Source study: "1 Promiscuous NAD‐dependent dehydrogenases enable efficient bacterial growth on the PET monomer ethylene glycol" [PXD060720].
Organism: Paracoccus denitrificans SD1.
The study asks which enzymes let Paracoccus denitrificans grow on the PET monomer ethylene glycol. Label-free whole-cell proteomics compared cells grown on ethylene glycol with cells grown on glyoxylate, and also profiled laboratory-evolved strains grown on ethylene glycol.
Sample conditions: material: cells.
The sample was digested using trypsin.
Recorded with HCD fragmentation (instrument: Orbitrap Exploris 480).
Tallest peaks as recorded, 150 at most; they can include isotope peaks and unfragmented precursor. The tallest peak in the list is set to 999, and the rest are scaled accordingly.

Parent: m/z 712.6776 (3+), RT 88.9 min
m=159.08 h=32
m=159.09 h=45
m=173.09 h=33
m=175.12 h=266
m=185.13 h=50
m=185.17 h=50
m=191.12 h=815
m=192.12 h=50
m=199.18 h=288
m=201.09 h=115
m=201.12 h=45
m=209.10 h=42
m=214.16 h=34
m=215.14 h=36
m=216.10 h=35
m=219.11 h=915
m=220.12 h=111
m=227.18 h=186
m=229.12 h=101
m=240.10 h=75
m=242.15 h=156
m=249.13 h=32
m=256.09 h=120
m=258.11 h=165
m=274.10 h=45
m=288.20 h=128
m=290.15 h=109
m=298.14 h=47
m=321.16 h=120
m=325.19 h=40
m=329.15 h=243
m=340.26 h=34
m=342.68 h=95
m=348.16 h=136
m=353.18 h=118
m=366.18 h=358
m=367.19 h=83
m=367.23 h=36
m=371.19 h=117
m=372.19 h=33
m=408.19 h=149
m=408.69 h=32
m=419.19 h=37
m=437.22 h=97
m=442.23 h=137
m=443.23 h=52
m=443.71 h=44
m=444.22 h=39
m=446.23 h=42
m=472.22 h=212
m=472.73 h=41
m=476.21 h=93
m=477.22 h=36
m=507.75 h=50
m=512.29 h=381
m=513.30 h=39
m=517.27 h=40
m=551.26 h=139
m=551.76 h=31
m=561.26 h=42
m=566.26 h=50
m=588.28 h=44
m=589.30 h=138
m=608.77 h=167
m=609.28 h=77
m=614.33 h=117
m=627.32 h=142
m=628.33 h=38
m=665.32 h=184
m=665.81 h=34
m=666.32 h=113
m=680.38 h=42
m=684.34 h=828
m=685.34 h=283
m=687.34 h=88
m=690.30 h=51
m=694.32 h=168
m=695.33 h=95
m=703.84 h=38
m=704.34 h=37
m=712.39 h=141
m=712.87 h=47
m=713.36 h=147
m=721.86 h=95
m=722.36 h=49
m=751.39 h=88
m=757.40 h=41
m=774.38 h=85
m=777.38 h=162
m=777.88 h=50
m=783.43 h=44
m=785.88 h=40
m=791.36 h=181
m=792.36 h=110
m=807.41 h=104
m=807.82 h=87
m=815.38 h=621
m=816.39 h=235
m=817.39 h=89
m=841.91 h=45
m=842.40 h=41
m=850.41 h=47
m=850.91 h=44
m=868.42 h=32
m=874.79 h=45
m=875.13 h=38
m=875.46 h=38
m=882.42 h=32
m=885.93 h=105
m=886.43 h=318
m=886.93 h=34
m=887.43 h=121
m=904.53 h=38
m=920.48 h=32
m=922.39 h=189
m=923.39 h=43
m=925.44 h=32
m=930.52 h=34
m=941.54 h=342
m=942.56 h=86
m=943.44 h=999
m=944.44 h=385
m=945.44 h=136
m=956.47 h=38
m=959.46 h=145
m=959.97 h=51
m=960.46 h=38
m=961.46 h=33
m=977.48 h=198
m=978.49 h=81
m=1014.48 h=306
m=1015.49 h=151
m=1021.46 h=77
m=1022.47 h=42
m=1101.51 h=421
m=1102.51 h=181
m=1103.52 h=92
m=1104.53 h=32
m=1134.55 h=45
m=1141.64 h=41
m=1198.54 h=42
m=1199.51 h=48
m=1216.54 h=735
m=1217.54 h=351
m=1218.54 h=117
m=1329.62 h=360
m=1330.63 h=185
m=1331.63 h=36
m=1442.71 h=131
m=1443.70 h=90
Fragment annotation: 943.44 -> y9, 219.11 -> b2, 684.34 -> y6, 191.12 -> a2, 1216.54 -> y12, 815.38 -> y7, 1101.51 -> y11, 944.44 -> y9 13C, 512.29 -> y4, 1329.62 -> y13, 366.18 -> b3, 1217.54 -> y12 13C, 886.43 -> y8, 1014.48 -> y10, 199.18 -> LI-CO internal, 685.34 -> y6 13C, 175.12 -> y1, 329.15 -> AEQ internal, 816.39 -> y7 13C, 472.22 -> y9^2, 227.18 -> LI internal, 1330.63 -> y13 13C, 665.32 -> y13^2, 1102.51 -> y11 13C, 694.32 -> b6, 608.77 -> y12^2, 258.11 -> EQ internal, 777.38 -> y15-NH3^2, 242.15 -> QL internal, 1015.49 -> y10 13C, 408.19 -> y7^2, 959.46 -> y18^2, 627.32 -> y5, 551.26 -> y11^2, 442.23 -> AEQL internal, 945.44 -> y9 13C2, 348.16 -> FAE internal, 1442.71 -> y14, 288.20 -> y2, 887.43 -> y8 13C, 256.09 -> DSA-H2O internal, 353.18 -> EQL-H2O internal, 1218.54 -> y12 13C2, 371.19 -> EQL internal, 201.09 -> AE internal, 220.12 -> b2 13C, 290.15 -> AFA internal, 885.93 -> y17^2, 807.41 -> b7, 229.12 -> ID internal, 437.22 -> b4, 721.86 -> y14^2, 342.68 -> y6^2, 476.21 -> FAEQ internal, 1443.70 -> y14 13C, 817.39 -> y7 13C2, 367.19 -> b3 13C, 609.28 -> y12^2 13C, 240.10 -> EQ-H2O internal, 443.23 -> AEQL internal 13C, 959.97 -> y18^2 13C, 777.88 -> y15-NH3^2 13C, 566.26 -> b5, 507.75 -> y10^2, 192.12 -> a2 13C, 722.36 -> y14^2 13C, 1199.51 -> y12-NH3, 850.41 -> y16^2, 274.10 -> DSA internal, 201.12 -> ID-CO internal, 443.71 -> y8^2, 850.91 -> y16^2 13C, 472.73 -> y9^2 13C, 785.88 -> y15^2, 444.22 -> y8^2 13C, 513.30 -> y4 13C, 628.33 -> y5 13C, 419.19 -> AFAE internal, 477.22 -> FAEQ internal 13C, 1331.63 -> y13 13C2, 216.10 -> SAG internal, 665.81 -> y13^2 13C, 214.16 -> QL-CO internal, 173.09 -> AE-CO internal, 372.19 -> EQL internal 13C, 408.69 -> y7^2 13C, 159.08 -> SA internal, 920.48 -> b8, 925.44 -> y9-H2O, 868.42 -> y8-H2O, 551.76 -> y11^2 13C
Rank 1: FAFAEQLIDSAGAMGDSHLR - almost certain, 99%
Modified residues: none | Elemental formula: C93H142N26O30S | Calculated monoisotopic mass: 2135.0106 Da | Mass error: +0.2 ppm | Explained intensity: 79% | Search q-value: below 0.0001 | Source protein: Single-stranded-DNA-specific exonuclease RecJ (Pden_1877, A1B378) | Residues: 498-517 | Precursor neutral mass: 2135.011 Da | Residues whose order the peaks leave open: F1-A2, S17-H18